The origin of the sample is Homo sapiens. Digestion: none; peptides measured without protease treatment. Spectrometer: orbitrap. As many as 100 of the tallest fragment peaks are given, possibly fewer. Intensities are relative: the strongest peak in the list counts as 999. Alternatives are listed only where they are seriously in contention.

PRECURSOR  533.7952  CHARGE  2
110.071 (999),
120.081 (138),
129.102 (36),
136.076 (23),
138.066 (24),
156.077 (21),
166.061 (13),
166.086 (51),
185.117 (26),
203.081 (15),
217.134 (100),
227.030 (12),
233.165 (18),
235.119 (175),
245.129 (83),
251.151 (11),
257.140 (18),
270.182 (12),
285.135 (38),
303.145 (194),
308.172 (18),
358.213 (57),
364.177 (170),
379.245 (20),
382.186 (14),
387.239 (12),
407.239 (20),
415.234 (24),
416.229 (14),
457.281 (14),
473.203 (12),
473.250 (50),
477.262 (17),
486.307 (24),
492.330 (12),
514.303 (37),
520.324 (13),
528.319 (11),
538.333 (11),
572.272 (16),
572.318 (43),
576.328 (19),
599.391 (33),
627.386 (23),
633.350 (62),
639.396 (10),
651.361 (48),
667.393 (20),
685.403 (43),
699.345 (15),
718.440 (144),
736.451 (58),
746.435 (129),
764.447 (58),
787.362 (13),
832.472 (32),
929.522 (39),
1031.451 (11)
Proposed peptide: HPFLVGLHF
Match confidence: 0.99
Modifications: none
Molecular formula: C54H75N13O10
Mass error: -0.1 ppm
Intensity explained: 82%
From protein: Serine/threonine-protein kinase Sgk1 (SGK1, O00141)
Residues: 156-164
Taxon: Homo sapiens
Order taken from the database: none
Fragment annotation: [(110.071, "imm. H"), (120.081, "imm. F"), (166.086, "y(1)"), (217.134, "PF-28 internal"), (235.119, "b(2)"), (245.129, "PF internal"), (251.151, "LH internal"), (270.182, "LVG internal"), (285.135, "y(2)-18"), (303.145, "y(2)"), (308.172, "GLH internal"), (358.213, "PFL internal"), (364.177, "b(3)-18"), (382.186, "b(3)"), (407.239, "VGLH internal"), (416.229, "y(3)"), (457.281, "PFLV internal"), (473.250, "y(4)"), (477.262, "b(4)-18"), (514.303, "PFLVG internal"), (572.318, "y(5)"), (576.328, "b(5)-18"), (627.386, "PFLVGL internal"), (633.350, "b(6)-18"), (651.361, "b(6)"), (685.403, "y(6)"), (736.451, "a(7)"), (746.435, "b(7)-18"), (764.447, "b(7)"), (832.472, "y(7)"), (929.522, "y(8)")]